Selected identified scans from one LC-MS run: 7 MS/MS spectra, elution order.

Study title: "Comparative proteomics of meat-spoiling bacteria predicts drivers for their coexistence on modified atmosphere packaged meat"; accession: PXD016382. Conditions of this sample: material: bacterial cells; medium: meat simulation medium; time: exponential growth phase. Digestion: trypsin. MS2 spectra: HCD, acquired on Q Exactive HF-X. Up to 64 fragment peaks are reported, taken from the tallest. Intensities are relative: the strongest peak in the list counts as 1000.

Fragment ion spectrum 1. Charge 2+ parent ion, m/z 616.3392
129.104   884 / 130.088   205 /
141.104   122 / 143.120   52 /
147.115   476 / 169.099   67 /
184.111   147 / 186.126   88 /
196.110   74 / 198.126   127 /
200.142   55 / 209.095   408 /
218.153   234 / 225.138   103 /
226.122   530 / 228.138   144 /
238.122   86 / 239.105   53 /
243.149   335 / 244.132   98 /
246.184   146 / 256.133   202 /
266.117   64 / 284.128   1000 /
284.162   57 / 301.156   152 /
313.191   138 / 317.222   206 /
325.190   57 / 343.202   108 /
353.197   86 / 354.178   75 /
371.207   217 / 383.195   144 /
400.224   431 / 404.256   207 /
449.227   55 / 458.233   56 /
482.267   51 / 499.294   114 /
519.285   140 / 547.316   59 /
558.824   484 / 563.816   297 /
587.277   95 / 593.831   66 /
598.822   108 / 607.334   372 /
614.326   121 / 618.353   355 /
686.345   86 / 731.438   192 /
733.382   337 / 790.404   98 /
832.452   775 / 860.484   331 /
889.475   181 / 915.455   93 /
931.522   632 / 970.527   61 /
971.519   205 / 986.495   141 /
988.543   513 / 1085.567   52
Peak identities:
  129.104 y1-H2O
  130.088 y1-NH3
  147.115 y1
  226.122 int(VSG-H2O)
  244.132 int(VSG)
  246.184 y2
  284.128 b3-NH3
  301.156 b3
  317.222 y3
  383.195 b4-NH3
  400.224 b4
  607.334 precursor-H2O^2
  832.452 y8
  915.455 b9
  931.522 y9
  986.495 b10
  1085.567 b11
Proposed peptide: QATVSGEIEAVK (confidence 90%)

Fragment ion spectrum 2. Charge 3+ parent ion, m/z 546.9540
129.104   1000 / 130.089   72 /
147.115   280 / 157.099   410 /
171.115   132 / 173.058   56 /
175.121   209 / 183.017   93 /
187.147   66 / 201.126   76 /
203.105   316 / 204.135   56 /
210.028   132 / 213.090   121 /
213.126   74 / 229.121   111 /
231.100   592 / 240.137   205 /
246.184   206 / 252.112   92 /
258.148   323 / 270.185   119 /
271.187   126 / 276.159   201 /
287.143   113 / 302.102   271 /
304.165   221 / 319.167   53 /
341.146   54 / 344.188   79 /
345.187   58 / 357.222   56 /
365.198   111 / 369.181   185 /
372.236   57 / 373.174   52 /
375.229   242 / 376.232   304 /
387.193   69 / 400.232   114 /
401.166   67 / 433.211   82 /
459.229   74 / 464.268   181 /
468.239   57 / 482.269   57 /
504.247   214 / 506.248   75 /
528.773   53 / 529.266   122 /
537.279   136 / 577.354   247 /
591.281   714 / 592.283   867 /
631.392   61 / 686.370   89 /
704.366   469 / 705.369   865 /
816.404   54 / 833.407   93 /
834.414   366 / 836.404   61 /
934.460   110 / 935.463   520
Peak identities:
  129.104 y1-H2O
  130.089 y1-NH3
  147.115 y1
  252.112 b2
  365.198 b3
  464.268 b4
  577.354 b5
  836.404 y7
Proposed peptide: NHIVLPENAQQTM[+15.9949]K (confidence 90%)
Looks chimeric with: GVTELSAEER (2+, m/z 545.78): b2 157.099, y1 175.121, b3 258.148, y2 304.165, b4 387.193, y3 433.211, y4 504.247, y5 591.281, y6 704.366, y7 833.407, y8 934.460

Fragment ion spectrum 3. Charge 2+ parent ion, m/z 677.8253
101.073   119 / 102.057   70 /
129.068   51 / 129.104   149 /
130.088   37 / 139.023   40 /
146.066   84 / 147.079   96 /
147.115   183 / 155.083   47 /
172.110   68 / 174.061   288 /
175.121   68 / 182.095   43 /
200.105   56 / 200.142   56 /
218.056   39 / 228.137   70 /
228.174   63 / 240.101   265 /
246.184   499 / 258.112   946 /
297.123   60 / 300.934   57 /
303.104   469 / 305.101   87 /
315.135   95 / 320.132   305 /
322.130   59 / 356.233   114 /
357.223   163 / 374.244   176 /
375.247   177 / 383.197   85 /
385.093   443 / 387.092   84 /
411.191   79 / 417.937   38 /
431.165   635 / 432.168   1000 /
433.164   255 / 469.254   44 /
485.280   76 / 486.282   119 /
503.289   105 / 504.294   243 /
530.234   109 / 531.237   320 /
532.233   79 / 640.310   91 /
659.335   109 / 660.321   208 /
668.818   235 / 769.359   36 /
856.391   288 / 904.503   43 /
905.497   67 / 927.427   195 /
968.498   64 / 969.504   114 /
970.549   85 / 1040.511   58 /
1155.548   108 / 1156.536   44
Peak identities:
  101.073 a1
  102.057 imm(E)
  172.110 a2
  175.121 y1
  182.095 b2-H2O
  200.105 b2
  297.123 b3-H2O
  315.135 b3
  411.191 b4-NH3
  640.310 y5
  668.818 precursor-H2O^2
  769.359 y6
  856.391 y7
  927.427 y8
  1040.511 y9
  1155.548 y10
Proposed peptide: QADLASEYNTSR (confidence 99%)

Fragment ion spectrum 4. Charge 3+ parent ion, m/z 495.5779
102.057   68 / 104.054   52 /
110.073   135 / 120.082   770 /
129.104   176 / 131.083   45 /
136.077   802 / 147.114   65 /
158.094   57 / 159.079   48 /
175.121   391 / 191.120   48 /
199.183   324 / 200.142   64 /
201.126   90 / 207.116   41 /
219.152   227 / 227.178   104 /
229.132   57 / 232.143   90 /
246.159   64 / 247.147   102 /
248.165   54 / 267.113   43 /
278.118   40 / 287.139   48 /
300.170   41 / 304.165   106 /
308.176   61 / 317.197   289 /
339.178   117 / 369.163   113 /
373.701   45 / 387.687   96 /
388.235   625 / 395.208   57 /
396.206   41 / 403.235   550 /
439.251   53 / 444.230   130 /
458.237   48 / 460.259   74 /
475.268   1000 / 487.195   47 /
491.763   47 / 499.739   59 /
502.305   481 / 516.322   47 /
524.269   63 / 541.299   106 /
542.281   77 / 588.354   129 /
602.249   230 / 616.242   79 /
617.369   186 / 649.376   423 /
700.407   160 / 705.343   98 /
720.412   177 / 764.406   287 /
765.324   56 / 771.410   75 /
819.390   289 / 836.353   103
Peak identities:
  102.057 imm(E)
  120.082 imm(F)
  136.077 imm(Y)
  158.094 y1-NH3
  175.121 y1
  287.139 y2-NH3
  304.165 y2
  403.235 y3
  502.305 y4
  602.249 b5
  649.376 y5
  720.412 y6
  836.353 b7
Proposed peptide: DDKNEYAFVVER (confidence 99%)
Looks chimeric with: LLM[+15.9949]TELVR (2+, m/z 495.79): b2 227.178, b4 475.268, y4 516.322, y5 617.369, y6 764.406

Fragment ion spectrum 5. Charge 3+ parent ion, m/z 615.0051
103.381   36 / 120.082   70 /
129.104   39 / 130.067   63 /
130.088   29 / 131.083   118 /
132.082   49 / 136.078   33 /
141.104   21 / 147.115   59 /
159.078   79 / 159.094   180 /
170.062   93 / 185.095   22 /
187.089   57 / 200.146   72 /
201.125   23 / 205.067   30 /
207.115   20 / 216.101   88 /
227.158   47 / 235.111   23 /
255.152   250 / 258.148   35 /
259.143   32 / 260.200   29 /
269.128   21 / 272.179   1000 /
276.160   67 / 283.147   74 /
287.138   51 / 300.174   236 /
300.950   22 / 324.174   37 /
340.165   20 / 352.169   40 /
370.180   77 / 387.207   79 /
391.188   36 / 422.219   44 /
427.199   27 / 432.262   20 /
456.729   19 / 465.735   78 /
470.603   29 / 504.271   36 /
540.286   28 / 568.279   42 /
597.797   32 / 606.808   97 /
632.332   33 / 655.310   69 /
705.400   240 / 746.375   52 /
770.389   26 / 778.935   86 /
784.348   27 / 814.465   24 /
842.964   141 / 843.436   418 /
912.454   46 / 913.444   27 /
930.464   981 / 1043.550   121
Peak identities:
  120.082 imm(F)
  129.104 y1-H2O
  130.088 y1-NH3
  131.083 a2
  147.115 y1
  159.078 b2
  216.101 b3
  259.143 a4
  260.200 y2
  269.128 b4-H2O
  272.179 y5^2
  287.138 b4
  705.400 y13^2
  778.935 y14^2
  842.964 y16^2
Proposed peptide: SAGAFPVDRENVGPSVIK (confidence 90%)

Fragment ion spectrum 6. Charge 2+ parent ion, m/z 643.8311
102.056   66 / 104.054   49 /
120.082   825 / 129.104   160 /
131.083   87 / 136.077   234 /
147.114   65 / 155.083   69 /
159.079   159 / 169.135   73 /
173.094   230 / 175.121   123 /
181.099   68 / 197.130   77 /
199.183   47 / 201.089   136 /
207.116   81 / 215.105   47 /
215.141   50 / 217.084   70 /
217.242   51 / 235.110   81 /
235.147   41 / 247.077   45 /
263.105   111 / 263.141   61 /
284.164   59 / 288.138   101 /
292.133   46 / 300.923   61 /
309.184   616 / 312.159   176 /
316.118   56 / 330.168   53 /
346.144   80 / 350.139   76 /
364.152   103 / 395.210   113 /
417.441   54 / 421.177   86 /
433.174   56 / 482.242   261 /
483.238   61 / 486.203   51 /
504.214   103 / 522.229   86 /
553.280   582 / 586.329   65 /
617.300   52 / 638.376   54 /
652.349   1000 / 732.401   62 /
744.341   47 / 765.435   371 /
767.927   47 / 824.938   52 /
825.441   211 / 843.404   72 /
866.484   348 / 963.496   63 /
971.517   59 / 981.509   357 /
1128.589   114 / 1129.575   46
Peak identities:
  120.082 imm(F)
  131.083 a2
  136.077 imm(Y)
  159.079 b2
  175.121 y1
  197.130 int(TI-H2O)
  207.116 int(SF-CO)
  215.141 int(TI)
  217.084 int(DT)
  235.110 int(SF)
  263.105 int(FD)
  288.138 b3-H2O
  312.159 int(DTI-H2O)
  330.168 int(DTI)
  346.144 int(FDT-H2O)
  350.139 int(SFD)
  364.152 int(FDT)
  395.210 y3
  421.177 b4
  482.242 y4
  504.214 b5-H2O
  522.229 b5
  553.280 y5
  617.300 b6-H2O
  652.349 y6
  765.435 y7
  866.484 y8
  963.496 y9-H2O
  981.509 y9
  1128.589 y10
Proposed peptide: ASFDTIVASGYR (confidence 99%)

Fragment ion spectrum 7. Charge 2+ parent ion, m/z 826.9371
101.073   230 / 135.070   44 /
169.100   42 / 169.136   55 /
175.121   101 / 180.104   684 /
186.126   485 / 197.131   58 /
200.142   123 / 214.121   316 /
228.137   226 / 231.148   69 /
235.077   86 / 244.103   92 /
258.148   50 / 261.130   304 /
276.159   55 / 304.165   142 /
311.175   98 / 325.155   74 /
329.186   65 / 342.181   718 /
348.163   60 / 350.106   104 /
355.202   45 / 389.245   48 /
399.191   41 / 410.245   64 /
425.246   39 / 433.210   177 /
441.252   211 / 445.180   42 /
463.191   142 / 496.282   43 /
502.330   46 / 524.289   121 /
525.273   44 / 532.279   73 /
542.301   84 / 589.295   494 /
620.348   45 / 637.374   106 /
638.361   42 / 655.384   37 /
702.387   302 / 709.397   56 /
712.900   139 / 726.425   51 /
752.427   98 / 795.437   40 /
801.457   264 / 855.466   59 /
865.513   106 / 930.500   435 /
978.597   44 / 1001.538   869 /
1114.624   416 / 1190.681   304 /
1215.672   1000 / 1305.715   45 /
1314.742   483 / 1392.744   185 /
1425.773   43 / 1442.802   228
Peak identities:
  197.131 b2-CH4SO
  258.148 y2-H2O
  261.130 b2
  276.159 y2
  348.163 b3
  389.245 y3
  399.191 b4-CH4SO
  445.180 b4-H2O
  463.191 b4
  502.330 y4
  752.427 y6
  865.513 y7
  978.597 y8
  1190.681 y10
  1305.715 y11
  1392.744 y12
Proposed peptide: IM[+15.9949]SDPDILYSLIEK (confidence 90%)